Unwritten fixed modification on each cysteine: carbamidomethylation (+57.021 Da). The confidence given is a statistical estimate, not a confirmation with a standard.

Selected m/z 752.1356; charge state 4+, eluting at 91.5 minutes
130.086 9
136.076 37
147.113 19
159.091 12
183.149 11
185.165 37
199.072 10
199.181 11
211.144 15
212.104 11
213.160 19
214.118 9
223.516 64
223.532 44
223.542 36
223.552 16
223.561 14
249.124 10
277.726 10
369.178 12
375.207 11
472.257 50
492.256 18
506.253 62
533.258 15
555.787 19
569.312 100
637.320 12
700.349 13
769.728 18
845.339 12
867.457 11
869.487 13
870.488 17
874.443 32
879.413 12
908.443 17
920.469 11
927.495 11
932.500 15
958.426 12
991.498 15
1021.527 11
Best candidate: LVEHSGPPGHVYPLAILCHDIMPPPMK
Estimated probability: 0.90
PTMs: only the fixed ones
Calculated mass: 3004.5125 Da
Error: +0.2 ppm
Intensity explained: 50%
Cleavages seen: 11 of 26
Residues the ladder does not order: L1-V2, E3-G9, P13-C18, H19-I21, P25-M26
Identified fragments: 130.086 = y(1)-NH3; 136.076 = imm. Y; 147.113 = y(1); 183.149 = int(PL-CO); 185.165 = a(2); 211.144 = int(PL); 213.160 = b(2); 375.207 = y(3); 472.257 = y(4); 506.253 = b(10)++; 533.258 = y(9)++; 555.787 = b(11)++; 569.312 = y(5); 637.320 = b(12)++; 700.349 = y(6); 874.443 = b(9)

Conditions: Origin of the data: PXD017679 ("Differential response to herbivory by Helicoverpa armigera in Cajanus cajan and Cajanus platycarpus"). Source organism: Cajanus cajan. Sample details: material: leaf. Protein cleavage by trypsin. Instrument: Q Exactive HF.